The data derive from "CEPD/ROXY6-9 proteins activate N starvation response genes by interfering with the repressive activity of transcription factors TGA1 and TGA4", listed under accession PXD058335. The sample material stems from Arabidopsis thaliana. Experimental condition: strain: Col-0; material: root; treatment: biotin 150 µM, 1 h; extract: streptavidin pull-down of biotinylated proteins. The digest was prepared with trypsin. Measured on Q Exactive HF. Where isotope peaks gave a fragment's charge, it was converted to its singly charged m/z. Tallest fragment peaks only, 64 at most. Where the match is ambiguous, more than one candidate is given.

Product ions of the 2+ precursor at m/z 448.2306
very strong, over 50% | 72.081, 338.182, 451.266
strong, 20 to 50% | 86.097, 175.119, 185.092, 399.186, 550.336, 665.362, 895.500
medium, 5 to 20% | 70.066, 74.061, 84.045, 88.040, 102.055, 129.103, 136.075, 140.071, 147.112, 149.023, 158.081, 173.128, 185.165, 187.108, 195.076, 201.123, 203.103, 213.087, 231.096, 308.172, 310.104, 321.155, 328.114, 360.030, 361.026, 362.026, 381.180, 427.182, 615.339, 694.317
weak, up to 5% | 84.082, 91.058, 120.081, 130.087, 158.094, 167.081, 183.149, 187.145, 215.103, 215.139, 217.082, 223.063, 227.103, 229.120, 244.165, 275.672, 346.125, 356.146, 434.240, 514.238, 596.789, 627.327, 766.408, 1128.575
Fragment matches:
451.266  y(3)+
338.182  y(2)+
72.081  V immonium
86.097  L/I immonium
665.362  y(5)+
175.119  y(1)+
550.336  y(4)+
187.108  int. DV-CO
203.103  a(2)+
213.087  b(2)-H2O+
328.114  b(3)-H2O+
74.061  T immonium
102.055  a(1)+
88.040  D immonium
427.182  b(4)-H2O+
321.155  y(2)-NH3+
136.075  Y immonium
231.096  b(2)+
84.045  E-H2O immonium
215.103  int. DV
275.672  y(4)++
217.082  int. TD
434.240  y(3)-NH3+
158.094  y(1)-NH3+
766.408  y(6)+
346.125  b(3)+
Proposed peptides:
* ETDVIYR, 0.99
Molecular formula: C39H62N10O14
Monoisotopic mass: 894.4447 Da
Error: +2.2 ppm
Backbone bonds with an ion: 6 of 6